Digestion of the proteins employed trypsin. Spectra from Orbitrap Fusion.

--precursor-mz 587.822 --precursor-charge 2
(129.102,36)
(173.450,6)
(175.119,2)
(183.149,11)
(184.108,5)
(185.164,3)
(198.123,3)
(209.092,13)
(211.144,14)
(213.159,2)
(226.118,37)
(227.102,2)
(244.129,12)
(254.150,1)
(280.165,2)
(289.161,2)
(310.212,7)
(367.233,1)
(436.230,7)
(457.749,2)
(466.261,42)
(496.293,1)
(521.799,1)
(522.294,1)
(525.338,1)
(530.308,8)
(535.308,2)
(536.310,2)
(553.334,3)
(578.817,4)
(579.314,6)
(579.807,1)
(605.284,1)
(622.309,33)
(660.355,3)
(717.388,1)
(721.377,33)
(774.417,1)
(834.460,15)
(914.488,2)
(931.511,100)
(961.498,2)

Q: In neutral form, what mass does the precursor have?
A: It is 1173.629 Da, since (m/z − 1.00728) × 2 gives that value.

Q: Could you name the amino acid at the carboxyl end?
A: R = arginine.

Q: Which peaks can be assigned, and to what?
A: 931.511 is y7, 466.261 is y7^2, 226.118 is b2-H2O, 622.309 is y4, 721.377 is y5, 834.460 is y6, 211.144 is int(PL), 244.129 is b2, 183.149 is int(PL-CO), 530.308 is y8^2, 310.212 is int(PLV), 436.230 is y3, 579.314 is parent-H2O^2 isotope, 578.817 is parent-H2O^2, 553.334 is b5, 185.164 is int(LV-CO), 175.119 is y1, 914.488 is y7-NH3, 536.310 is b5-NH3, 289.161 is y2, 457.749 is y7-NH3^2, 227.102 is b2-NH3, 213.159 is int(LV), 496.293 is int(PLVW), 521.799 is y8-NH3^2, 605.284 is y4-NH3, 525.338 is a5

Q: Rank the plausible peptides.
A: DKPLVWFNR - 99%

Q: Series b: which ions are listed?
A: b2 and b5.

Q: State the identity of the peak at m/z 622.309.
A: The signal at m/z 622.309 is annotated y4: the last 4 residues (WFNR), charge 1+.

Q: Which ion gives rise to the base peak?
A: Peak m/z 931.511 -> y7: the last 7 residues (PLVWFNR), charge 1+.